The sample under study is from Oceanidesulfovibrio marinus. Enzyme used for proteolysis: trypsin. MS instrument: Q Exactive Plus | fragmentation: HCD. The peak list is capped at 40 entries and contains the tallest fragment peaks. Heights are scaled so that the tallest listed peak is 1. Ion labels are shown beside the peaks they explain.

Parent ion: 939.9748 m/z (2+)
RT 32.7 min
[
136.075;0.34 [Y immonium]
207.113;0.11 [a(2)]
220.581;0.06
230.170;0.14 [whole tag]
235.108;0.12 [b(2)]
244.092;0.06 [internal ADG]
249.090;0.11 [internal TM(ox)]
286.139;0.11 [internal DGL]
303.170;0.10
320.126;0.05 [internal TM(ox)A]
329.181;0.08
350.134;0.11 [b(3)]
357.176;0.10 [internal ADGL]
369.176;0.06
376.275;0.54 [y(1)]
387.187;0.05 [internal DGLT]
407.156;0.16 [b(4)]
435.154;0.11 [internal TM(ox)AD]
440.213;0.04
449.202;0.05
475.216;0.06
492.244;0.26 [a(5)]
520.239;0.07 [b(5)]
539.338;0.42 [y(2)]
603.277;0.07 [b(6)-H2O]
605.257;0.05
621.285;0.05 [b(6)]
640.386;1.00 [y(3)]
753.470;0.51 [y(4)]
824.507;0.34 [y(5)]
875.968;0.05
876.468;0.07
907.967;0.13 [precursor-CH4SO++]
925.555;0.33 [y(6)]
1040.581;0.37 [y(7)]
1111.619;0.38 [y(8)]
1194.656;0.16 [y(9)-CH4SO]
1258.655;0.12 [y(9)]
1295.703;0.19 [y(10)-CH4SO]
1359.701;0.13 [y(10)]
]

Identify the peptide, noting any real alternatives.
YADGLTM(ox)ADTAITYK(tmt)
Reliability: very high
Next best: none

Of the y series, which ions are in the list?
y1, y2, y3, y4, y5, y6, y7, y8, y9 and y10.

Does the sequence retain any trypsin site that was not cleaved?
Count: 0.